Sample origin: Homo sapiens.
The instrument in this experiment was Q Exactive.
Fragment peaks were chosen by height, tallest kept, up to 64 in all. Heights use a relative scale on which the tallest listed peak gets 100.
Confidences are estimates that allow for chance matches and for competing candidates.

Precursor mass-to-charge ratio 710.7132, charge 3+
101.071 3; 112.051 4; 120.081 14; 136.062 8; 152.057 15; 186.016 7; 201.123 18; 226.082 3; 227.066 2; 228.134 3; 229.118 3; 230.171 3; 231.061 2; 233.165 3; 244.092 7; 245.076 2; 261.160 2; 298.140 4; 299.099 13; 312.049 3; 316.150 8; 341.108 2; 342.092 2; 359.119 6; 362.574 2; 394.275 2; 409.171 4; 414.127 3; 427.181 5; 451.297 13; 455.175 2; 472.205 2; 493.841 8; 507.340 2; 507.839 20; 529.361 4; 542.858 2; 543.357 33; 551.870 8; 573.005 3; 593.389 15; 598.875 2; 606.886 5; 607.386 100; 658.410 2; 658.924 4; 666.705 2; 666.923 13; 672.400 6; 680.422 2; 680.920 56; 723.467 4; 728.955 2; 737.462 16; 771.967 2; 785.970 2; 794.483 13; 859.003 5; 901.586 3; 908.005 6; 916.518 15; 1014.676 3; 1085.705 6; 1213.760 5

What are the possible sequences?
[TMT6plex]-SK[TMT6plex]LNLAQFLNEDLS[Phospho] [0.99]

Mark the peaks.
b7++ 607.386
b8++ 680.920
b6++ 543.357
b5++ 507.839
y2-H3PO4 201.123
b9++ 737.462
b12++ 916.518
F immonium 120.081
b10++ 794.483
b4++ 451.297
y2 299.099
y3-H3PO4 316.150
y1 186.016
internal NE 244.092
internal NED 359.119
b8-NH3++ 672.400
b12-NH3++ 908.005
b6 1085.705
b11++ 859.003
b7 1213.760
cleaved tag 230.171
b5 1014.676
internal LN 228.134
internal NE-H2O 226.082
y3 414.127
Q immonium 101.071
internal DL 229.118
b4 901.586
internal FL-CO 233.165
internal ED-H2O 227.066
internal LNED 472.205
internal NED-H2O 341.108
b7-NH3++ 598.875
b9-NH3++ 728.955
internal ED 245.076
b10-NH3++ 785.970
internal FL 261.160
b3++ 394.275

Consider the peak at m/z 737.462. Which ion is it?
mz=737.462; ion=b9++; description=the first 9 residues (SKLNLAQFL), charge 2+

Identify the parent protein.
Condensin complex subunit 3 (NCAPG, Q9BPX3), residues 1002 to 1015.

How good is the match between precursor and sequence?
The mass error is +0.1 ppm, as the calculated m/z is 710.7131.